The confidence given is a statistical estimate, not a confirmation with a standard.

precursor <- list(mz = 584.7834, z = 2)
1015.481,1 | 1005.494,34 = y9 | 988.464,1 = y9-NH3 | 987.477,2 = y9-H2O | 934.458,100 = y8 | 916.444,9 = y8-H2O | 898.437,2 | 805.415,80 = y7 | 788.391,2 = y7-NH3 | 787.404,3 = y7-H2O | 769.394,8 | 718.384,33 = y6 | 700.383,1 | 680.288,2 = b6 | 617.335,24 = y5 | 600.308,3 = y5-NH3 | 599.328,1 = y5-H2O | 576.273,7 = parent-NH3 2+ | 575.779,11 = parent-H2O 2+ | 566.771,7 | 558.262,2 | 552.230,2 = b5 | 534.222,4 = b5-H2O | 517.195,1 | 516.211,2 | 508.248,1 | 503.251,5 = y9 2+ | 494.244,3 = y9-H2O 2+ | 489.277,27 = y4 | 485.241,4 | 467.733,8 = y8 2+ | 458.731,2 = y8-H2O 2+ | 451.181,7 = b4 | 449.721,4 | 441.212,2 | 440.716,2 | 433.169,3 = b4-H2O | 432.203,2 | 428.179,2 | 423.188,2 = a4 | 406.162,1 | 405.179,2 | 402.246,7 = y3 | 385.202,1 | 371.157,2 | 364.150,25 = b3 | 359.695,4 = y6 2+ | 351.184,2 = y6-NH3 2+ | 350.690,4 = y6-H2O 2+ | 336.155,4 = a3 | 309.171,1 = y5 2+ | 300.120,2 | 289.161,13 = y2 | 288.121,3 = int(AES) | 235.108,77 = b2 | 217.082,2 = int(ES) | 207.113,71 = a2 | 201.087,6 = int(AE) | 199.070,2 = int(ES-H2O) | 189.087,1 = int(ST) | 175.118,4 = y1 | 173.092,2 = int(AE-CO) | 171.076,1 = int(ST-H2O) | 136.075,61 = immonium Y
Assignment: YAESTQSINR, 99%
Molecular formula: C48H77N15O19 | Intensity explained: 93% | Backbone bonds with an ion: 9 of 9 | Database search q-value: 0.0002 | Measured neutral mass: 1167.552 Da

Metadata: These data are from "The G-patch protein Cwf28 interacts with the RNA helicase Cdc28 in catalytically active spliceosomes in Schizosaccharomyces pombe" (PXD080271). Species: Schizosaccharomyces pombe. Sample details: strain: h- cwf28-TAP::KanMX4; genotype: Cwf28 C-terminally TAP-tagged; material: tandem affinity purification eluate from cells; treatment: bait: Cwf28-TAP; medium: YE + 5S, 32 °C; extract: tandem affinity purification, tryptic digest. Digestion enzyme: trypsin. Mass spectrometer: LTQ Orbitrap Elite. Fragmentation method: HCD.